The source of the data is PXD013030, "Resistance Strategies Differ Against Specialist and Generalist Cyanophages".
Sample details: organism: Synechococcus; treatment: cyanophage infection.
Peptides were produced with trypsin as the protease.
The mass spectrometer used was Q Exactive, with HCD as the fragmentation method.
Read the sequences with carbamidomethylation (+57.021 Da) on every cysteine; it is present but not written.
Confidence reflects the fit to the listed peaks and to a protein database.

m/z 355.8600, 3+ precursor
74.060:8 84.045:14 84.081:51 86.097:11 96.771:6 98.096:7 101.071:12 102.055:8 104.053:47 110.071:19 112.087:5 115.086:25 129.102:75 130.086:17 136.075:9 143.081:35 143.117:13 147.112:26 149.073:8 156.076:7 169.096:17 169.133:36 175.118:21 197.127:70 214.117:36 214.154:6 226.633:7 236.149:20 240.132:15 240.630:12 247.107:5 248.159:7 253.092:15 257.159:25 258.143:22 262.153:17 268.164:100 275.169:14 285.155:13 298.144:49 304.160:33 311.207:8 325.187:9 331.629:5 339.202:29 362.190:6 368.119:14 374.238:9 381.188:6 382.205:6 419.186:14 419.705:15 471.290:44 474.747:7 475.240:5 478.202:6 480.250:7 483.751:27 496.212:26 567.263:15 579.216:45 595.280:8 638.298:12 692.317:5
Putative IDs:
1) VKDHDPVQK (confidence 99%)
Modified residues: none
Chemical formula: C46H76N14O15
Precursor mass error: -3.1 ppm
Share of listed intensity explained: 43%
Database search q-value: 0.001
Cleavage: one end was not made by the enzyme
Peak labels:
ion	m/z
y_1	147.112
y_1++	74.060
y_2	275.169
y_3	374.238
y_4	471.290
y_4++	236.149
y_6++	362.190
y_7++	419.705
y_8++	483.751
b_4	480.250
b_4++	240.630
b_5	595.280
b_5++	298.144
y_1-H2O	129.102
y_1-NH3	130.086
y_2-H2O	257.159
y_2-NH3	258.143
y_8-H2O++	474.747
y_8-NH3++	475.240
b_3-H2O	325.187
DHD internal	368.119
KDH internal	381.188
KDHD internal	496.212
imm. Q-NH3	84.045
imm. K-NH3	84.081
imm. Q	101.071
imm. H	110.071